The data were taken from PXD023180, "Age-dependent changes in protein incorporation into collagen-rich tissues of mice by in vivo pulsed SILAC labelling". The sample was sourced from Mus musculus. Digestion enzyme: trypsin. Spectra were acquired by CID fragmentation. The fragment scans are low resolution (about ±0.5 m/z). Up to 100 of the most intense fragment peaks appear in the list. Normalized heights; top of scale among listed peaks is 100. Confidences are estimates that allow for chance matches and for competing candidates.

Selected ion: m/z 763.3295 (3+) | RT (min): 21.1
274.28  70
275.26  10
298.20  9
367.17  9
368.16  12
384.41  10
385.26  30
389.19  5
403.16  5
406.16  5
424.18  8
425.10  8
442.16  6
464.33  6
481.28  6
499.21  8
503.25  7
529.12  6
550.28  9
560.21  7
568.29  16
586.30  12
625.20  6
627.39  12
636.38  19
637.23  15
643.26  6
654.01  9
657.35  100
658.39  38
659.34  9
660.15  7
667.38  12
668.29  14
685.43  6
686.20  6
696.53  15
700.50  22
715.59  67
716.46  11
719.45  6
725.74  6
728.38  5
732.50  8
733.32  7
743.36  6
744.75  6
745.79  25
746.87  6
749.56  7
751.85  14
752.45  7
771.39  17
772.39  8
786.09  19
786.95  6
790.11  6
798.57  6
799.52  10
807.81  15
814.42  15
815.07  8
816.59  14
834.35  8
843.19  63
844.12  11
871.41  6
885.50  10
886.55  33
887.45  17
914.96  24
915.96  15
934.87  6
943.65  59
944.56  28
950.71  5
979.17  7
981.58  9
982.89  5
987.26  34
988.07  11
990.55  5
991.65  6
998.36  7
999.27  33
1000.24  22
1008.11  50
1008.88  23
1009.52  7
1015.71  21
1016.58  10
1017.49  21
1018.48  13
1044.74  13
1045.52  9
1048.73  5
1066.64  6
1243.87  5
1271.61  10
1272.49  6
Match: GGSGGSGGSGGGNKPEC[+57.0215]NNPGNDVR
Certainty: very strong, 99%
Lower-ranked matches: none
Elemental formula: C86H138N34O38S
Error: +1.5 ppm
Intensity explained: 53%
Bond coverage: 18 of 24
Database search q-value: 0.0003
Source protein: Dermokine (Dmkn, Q6P253)
Protein positions: 320-344
Measured neutral mass: 2286.967 Da
Labelled peaks:
274.28 y2
298.20 b5-H2O
385.26 b6-H2O
389.19 y3
403.16 b6
442.16 b7-H2O
499.21 b8-H2O
503.25 y4
560.21 y5
586.30 b9-H2O
636.38 y11++
643.26 b10-H2O
657.35 y6
658.39 y6 M+1
696.53 y22+++
700.50 y12++
771.39 y7
772.39 y7 M+1
786.09 y14++
814.42 y15++
816.59 b19++
843.19 y16++
871.41 b13-H2O
885.50 y8
886.55 y17++
914.96 y18++
943.65 y19++
950.71 b22++
987.26 y20++
1008.11 b23++
1015.71 y21++
1017.49 b14
1018.48 b14 M+1
1271.61 y11
1272.49 y11 M+1